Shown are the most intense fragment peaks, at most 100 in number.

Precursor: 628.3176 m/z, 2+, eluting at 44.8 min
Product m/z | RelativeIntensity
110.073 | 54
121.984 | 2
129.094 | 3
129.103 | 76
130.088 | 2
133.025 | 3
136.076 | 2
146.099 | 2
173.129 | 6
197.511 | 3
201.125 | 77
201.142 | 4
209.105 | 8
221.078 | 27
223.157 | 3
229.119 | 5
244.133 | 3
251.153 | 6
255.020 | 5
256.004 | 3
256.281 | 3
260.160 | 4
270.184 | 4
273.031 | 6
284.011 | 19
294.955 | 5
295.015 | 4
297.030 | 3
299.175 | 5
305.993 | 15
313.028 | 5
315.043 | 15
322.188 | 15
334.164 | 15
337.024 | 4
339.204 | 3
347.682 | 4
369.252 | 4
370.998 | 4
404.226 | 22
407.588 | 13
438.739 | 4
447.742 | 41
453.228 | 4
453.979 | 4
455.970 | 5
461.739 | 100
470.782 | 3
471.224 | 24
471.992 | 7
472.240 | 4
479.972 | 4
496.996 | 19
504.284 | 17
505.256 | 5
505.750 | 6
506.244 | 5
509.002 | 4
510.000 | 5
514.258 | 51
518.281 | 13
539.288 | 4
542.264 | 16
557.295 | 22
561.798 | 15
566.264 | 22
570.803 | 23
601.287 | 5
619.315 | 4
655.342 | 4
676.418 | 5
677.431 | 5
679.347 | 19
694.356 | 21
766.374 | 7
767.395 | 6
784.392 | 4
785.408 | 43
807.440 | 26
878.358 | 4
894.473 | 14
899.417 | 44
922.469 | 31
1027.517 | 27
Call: DIKDEIAHISD
Probability: 0.99
Could also be: -
Monoisotopic mass: 1254.6092 Da; Bonds covered: 10 of 10; Precursor neutral mass: 1254.621 Da
What each peak is:
mz,ion
110.073,immonium H
201.125,a2
209.105,internal AH
221.078,y2
223.157,internal HI-CO
229.119,b2
244.133,internal KD
251.153,internal HI
322.188,internal IAH
334.164,y3
339.204,b3-H2O
453.228,b8-NH3 2+
461.739,b8 2+
471.224,y4
472.240,b4
505.256,y9-H2O 2+
505.750,y9-NH3 2+
514.258,y9 2+
518.281,b9 2+
542.264,y5
561.798,b10 2+
570.803,y10 2+
601.287,b5
619.315,parent-H2O 2+
655.342,y6
766.374,y7-H2O
767.395,b7-H2O
784.392,y7
785.408,b7
894.473,a8
899.417,y8
922.469,b8
1027.517,y9

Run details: Sample from Homo sapiens. Frag. method: HCD.